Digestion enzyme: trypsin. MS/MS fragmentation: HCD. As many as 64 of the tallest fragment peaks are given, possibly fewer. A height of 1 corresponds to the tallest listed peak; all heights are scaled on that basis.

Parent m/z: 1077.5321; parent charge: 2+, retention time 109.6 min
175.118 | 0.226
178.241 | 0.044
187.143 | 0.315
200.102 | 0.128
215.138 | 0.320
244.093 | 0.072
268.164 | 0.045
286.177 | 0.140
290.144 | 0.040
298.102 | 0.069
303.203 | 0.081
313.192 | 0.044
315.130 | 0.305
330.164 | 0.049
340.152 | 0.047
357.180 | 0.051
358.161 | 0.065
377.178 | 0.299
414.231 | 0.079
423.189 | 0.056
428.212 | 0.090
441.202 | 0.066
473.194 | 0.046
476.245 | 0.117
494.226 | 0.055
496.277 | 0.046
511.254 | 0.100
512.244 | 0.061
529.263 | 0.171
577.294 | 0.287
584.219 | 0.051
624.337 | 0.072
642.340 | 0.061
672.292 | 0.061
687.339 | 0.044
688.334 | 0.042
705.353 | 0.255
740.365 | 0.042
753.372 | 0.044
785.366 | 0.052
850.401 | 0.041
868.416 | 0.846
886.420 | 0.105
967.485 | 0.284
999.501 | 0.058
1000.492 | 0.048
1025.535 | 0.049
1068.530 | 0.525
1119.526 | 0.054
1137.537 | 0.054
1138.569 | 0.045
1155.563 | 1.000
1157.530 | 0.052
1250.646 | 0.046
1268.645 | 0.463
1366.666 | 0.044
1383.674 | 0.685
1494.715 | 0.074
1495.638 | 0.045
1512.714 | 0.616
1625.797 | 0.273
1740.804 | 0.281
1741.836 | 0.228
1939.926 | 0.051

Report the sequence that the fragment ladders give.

Neutral mass 2153.050 Da (precursor m/z 1077.5321, 2+).

y ions in order from the C-terminus, measured from water plus a proton (19.018):
y1 175.118: +156.100 = R
y2 290.144: +115.026 = D
y3 377.178: +87.034 = S
y4 476.245: +99.067 = V
y5 577.294: +101.049 = T
y6 705.353: +128.059 = Q
y7 868.416: +163.063 = Y
y8 967.485: +99.069 = V
y9 1068.530: +101.045 = T
y10 1155.563: +87.033 = S
y11 1268.645: +113.082 = L/I
y12 1383.674: +115.029 = D
y13 1512.714: +129.040 = E
y14 1625.797: +113.083 = L/I
y? 1939.926: +314.129 = a gap that could be Q + W
Gap between the last y ion and the whole peptide (MH+): 214.13 = a gap that could be L/I + T

b-ion ladder, read starting at the N-terminus, from a single proton (1.007):
b2 215.138: +214.131 = a gap that could be L/I + T
b3 286.177: +71.039 = A
b4 414.231: +128.054 = Q
b5 529.263: +115.032 = D
b6 642.340: +113.077 = L/I
b8 886.420: +244.080 = a gap that could be D + E, or M(+15.99) + P
b9 999.501: +113.081 = L/I

So far the sequence reads <gap 214.131>AQDLEDLSTVYQTVSDR, with masses in place of the unread parts. L is written for L/I.

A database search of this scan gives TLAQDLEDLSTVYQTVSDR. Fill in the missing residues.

TL accounts for the 214.131 gap (calc. 214.132).
Its calculated mass is 2153.049 Da, and the precursor gives 2153.050.

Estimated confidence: 99%
Fragment annotation: y10 at 1155.563 | y7 at 868.416 | y12 at 1383.674 | y13 at 1512.714 | y9 at 1068.530 | y11 at 1268.645 | b2 at 215.138 | a2 at 187.143 | internal-AQD at 315.130 | y3 at 377.178 | y5 at 577.294 | y8 at 967.485 | y14 at 1625.797 | y6 at 705.353 | y1 at 175.118 | b5 at 529.263 | b3 at 286.177 | internal-AQ at 200.102 | y4 at 476.245 | b8 at 886.420 | b5-H2O at 511.254 | internal-LAQD at 428.212 | b4 at 414.231 | y13-H2O at 1494.715 | b6-H2O at 624.337 | internal-QD at 244.093 | internal-DLE at 358.161 | b6 at 642.340 | b9 at 999.501 | y17 at 1939.926 | internal-DLE-H2O at 340.152 | y11-H2O at 1250.646 | b3-H2O at 268.164 | y6-H2O at 687.339 | b7-H2O at 753.372 | y6-NH3 at 688.334 | y7-H2O at 850.401 | y2 at 290.144